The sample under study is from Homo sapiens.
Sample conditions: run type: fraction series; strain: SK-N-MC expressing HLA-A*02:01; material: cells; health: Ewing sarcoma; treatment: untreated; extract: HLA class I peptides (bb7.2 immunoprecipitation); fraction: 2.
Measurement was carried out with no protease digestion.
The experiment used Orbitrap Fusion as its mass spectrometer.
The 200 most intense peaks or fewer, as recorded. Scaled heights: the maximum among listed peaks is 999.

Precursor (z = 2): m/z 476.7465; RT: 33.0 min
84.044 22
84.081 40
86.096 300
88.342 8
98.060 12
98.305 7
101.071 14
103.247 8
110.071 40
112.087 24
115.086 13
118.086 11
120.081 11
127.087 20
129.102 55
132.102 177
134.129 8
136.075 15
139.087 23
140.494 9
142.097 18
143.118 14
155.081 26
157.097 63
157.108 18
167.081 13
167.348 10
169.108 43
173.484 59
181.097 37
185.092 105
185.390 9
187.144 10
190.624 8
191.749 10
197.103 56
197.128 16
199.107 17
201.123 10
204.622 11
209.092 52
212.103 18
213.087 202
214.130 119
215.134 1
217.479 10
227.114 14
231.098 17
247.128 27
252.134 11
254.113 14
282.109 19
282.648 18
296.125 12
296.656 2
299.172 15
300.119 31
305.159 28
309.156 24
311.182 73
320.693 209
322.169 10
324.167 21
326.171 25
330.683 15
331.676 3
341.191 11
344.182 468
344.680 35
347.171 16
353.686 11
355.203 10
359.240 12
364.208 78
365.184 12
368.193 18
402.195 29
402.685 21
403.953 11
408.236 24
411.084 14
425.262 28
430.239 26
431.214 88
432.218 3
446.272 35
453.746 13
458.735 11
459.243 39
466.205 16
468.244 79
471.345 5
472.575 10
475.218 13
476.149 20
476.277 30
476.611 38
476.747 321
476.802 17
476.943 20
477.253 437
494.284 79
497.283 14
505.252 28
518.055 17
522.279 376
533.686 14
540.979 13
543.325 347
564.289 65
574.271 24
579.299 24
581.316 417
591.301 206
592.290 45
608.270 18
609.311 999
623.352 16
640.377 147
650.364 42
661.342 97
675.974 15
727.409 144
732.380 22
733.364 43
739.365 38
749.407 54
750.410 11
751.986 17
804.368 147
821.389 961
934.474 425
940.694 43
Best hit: RGPPNSPDL (confident)
Modifications: none | Elemental formula: C40H65N13O14 | Mass error: +1.1 ppm | Share of listed intensity explained: 61% | Protein match: Rho guanine nucleotide exchange factor 18 (ARHGEF18, Q6ZSZ5) | Taxon: Homo sapiens | Order not fixed by the main ion series: R1-G2
Annotation: 609.311 b6; 821.389 b8; 344.182 y3; 581.316 a6; 522.279 b5; 476.747 p^2; 86.096 immonium L/I; 591.301 b6-H2O; 213.087 int. PD; 132.102 y1; 804.368 b8-NH3; 214.130 b2; 185.092 int. SP; 431.214 y4; 494.284 a5; 311.182 b3; 157.097 int. SP-CO; 197.103 b2-NH3; 592.290 b6-NH3; 739.365 y7; 300.119 int. SPD; 402.195 b8-H2O^2; 305.159 b6^2; 505.252 b5-NH3; 247.128 y2; 155.081 int. GP; 326.171 y3-H2O; 112.087 immonium R-NH3; 309.156 int. PPN; 408.236 b4; 402.685 b8-NH3^2; 127.087 int. GP-CO; 282.109 int. SPD-H2O; 608.270 int. PPNSPD; 212.103 int. PN; 167.081 int. SP-H2O; 353.686 b7^2; 252.134 int. GPP; 204.622 b4^2; 432.218 y4 M+1; 215.134 b2 M+1